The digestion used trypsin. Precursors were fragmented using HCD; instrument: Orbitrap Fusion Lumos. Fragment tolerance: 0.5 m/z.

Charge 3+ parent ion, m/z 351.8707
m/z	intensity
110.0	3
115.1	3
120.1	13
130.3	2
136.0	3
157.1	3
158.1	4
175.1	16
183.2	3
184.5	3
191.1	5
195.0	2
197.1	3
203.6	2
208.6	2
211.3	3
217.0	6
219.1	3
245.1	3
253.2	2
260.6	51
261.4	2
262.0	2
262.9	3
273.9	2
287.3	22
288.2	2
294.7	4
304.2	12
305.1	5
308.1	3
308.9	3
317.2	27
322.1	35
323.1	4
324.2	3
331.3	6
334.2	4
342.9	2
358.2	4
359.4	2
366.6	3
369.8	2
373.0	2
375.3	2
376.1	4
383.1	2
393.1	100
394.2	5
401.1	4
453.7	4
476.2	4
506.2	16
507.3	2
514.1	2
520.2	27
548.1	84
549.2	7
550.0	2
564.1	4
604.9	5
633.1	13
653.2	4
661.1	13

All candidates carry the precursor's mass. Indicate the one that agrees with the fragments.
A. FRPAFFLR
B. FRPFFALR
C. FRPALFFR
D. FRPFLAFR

D, that is, FRPFLAFR.

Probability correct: 0.99
What each peak is: 120.1 F immonium, 175.1 y1, 304.2 b2, 322.1 y2, 393.1 y3, 394.2 y3 isotope, 401.1 b3, 506.2 y4, 507.3 y4 isotope, 548.1 b4, 549.2 b4 isotope, 653.2 y5, 661.1 b5